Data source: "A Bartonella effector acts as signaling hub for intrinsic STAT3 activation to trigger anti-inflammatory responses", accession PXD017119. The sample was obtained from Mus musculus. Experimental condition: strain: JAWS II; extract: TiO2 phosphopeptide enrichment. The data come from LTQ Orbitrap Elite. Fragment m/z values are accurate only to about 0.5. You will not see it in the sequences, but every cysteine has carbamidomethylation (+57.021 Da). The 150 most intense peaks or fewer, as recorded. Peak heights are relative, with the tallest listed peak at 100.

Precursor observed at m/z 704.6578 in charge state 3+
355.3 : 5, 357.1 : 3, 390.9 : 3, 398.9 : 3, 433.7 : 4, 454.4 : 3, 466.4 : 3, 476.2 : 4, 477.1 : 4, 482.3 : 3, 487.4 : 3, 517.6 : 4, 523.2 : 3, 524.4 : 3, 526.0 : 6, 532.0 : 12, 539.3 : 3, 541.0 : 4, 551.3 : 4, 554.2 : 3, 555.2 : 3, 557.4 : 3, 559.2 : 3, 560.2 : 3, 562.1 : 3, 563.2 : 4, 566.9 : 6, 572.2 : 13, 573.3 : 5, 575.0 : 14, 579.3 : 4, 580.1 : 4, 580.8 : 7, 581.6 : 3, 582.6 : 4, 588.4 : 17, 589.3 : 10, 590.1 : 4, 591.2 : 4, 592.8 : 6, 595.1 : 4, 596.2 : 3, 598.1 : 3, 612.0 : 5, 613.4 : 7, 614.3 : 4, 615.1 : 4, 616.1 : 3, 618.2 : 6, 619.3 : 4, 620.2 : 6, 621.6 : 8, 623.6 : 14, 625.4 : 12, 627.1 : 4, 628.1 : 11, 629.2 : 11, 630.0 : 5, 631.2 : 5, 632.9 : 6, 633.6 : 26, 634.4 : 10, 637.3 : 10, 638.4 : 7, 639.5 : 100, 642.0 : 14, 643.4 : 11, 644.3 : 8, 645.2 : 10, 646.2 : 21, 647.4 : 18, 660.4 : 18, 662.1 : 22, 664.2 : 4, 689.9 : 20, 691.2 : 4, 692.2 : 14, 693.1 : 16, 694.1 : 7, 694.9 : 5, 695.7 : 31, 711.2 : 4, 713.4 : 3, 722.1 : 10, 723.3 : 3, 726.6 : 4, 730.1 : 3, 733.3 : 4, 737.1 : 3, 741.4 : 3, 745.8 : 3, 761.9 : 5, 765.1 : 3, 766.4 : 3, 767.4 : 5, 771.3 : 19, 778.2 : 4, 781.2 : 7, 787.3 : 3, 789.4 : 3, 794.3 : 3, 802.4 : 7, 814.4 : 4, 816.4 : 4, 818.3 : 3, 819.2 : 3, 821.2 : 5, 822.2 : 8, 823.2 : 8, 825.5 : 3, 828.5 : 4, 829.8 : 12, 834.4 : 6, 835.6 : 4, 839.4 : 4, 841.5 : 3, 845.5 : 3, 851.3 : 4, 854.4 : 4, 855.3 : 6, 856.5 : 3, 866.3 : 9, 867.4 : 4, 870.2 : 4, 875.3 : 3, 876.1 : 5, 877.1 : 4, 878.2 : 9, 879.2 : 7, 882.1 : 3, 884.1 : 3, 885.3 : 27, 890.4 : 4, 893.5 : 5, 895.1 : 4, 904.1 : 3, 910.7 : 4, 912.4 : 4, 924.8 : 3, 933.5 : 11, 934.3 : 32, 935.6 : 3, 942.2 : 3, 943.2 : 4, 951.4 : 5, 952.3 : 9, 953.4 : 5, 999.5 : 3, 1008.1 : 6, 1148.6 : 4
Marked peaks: {"357.1": "b3", "532.0": "b10-H3PO4++", "539.3": "y5", "572.2": "b5", "573.3": "b5 isotope", "575.0": "y11++", "588.4": "b11-H3PO4++", "613.4": "y7-H3PO4", "637.3": "b11++", "722.1": "y14-H3PO4++ or y13++", "741.4": "y8-H3PO4", "771.3": "y14++", "839.4": "y8", "866.3": "b8-H3PO4", "867.4": "b8-H3PO4 isotope", "878.2": "y16++", "952.3": "y9", "953.4": "y9 isotope", "1148.6": "y11"}
Best match: PMQSKPQS(ph)PVIQATAGS(ph)PK
Confidence: 70%
Alternatives: PMQS(ph)KPQSPVIQATAGS(ph)PK, 20%; PMQSKPQS(ph)PVIQAT(ph)AGSPK, 5%
These differ only in where the modification sits.
Source protein: Brefeldin A-inhibited guanine nucleotide-exchange protein 2 (Arfgef2, A2A5R2)
Location: 211-229
Protein's organism: Mus musculus
Precursor neutral mass: 2110.952 Da